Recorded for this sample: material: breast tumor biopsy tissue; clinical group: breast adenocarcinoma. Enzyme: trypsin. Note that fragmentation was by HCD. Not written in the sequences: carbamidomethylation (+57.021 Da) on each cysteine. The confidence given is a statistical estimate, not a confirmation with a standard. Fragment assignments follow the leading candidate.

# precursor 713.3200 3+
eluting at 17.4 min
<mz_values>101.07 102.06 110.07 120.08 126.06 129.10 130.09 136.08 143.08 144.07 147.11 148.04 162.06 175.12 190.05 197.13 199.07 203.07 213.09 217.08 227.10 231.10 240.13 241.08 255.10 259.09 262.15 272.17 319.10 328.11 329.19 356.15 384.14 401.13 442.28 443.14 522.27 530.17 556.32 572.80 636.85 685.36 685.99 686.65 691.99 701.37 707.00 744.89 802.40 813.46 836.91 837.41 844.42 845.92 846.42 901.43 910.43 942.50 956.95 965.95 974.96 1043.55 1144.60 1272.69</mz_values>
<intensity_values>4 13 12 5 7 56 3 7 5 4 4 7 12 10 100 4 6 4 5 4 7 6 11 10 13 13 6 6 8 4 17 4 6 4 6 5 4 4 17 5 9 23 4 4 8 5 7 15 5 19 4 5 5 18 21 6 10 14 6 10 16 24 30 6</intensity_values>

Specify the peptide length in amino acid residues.
18 residues long.

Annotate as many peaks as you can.
175.12: y1 +R | 272.17: y2 +P | 329.19: y3 +G | 442.28: y4 +L | 556.32: y5 +N | 685.36: y6 +E | 813.46: y7 +K | 942.50: y8 +E | 1043.55: y9 +T | 522.27: y9^2+ | 1144.60: y10 +T | 572.80: y10^2+ | 1272.69: y11 +K | 636.85: y11^2+ | 701.37: y12^2+ +E | 744.89: y13^2+ +S | 802.40: y14^2+ +D | 845.92: y15^2+ +S | 910.43: y16^2+ +E | 974.96: y17^2+ +E | 190.05: b1 +(ac)-M(ox) | 319.10: b2 +E | 836.91: y15-H2O^2+ | 837.41: y15-NH3^2+ | 901.43: y16-H2O^2+ | 965.95: y17-H2O^2+ | 255.10: b2-CH4SO | 384.14: b3-CH4SO | 162.06: a1 | 691.99: precursor-CH4SO^3+ | 199.07: int ES-H2O | 203.07: int SD | 213.09: int TE-H2O | 217.08: int ES | 231.10: int TE | 241.08: int EE-H2O | 259.09: int EE | 102.06: imm(E) | 846.42: y15^2+ M+1

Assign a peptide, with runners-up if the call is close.
(ac)-M(ox)EESDSEKTTEKENLGPR
Reliability: 99%

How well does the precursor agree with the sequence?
-4.6 ppm, based on a calculated m/z of 713.3233.